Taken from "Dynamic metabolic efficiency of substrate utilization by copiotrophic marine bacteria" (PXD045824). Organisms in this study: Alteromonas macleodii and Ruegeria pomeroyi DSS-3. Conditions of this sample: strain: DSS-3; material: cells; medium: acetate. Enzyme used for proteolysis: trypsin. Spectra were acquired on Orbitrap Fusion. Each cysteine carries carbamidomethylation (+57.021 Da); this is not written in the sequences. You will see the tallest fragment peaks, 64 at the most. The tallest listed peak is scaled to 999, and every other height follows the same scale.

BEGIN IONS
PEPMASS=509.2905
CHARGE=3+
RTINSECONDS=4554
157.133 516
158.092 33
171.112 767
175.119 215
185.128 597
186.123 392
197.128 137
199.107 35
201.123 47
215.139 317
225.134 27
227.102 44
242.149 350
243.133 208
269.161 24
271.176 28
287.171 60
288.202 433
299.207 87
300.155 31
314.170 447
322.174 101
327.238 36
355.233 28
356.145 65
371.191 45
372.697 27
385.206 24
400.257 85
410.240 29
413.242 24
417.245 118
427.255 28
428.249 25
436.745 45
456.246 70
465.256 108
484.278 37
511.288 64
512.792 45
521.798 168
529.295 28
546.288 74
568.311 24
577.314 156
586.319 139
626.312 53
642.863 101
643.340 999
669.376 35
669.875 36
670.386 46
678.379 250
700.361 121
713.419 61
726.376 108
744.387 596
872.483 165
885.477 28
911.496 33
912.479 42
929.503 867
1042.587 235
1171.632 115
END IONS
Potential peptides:
  AVALEIGKTPEEIR 99%
Error: -1.0 ppm | Intensity explained: 93% | Source protein: Probable branched-chain-amino-acid aminotransferase (SPOA0291, Q5LKT8) | Organism: Ruegeria pomeroyi | Precursor neutral mass: 1524.850 Da
Matched peaks: 157.133 = AL-CO internal | 158.092 = y1-NH3 | 171.112 = b2 | 175.119 = y1 | 185.128 = AL internal | 186.123 = GK internal | 199.107 = TP internal | 215.139 = LE-CO internal | 227.102 = PE internal | 242.149 = b3 | 243.133 = LE internal | 269.161 = GKT-H2O internal | 271.176 = y2-NH3 | 287.171 = GKT internal | 288.202 = y2 | 299.207 = IGK internal | 300.155 = EIG internal | 314.170 = ALE internal | 322.174 = y5++ | 327.238 = a4 | 355.233 = b4 | 356.145 = PEE internal | 372.697 = y6++ | 400.257 = IGKT internal | 413.242 = VALE internal | 417.245 = y3 | 427.255 = ALEI internal | 428.249 = EIGK internal | 436.745 = y7++ | 456.246 = y8-H2O++ | 465.256 = y8++ | 484.278 = b5 | 512.792 = y9-H2O++ | 521.798 = y9++ | 546.288 = y4 | 577.314 = y10-H2O++ | 586.319 = y10++ | 626.312 = y5-NH3 | 642.863 = y11++ | 643.340 = y5 | 669.376 = y12-H2O++ | 669.875 = y12-H2O++ isotope | 678.379 = y12++ | 726.376 = y6-H2O | 744.387 = y6 | 872.483 = y7 | 911.496 = y8-H2O | 912.479 = y8-NH3 | 929.503 = y8 | 1042.587 = y9 | 1171.632 = y10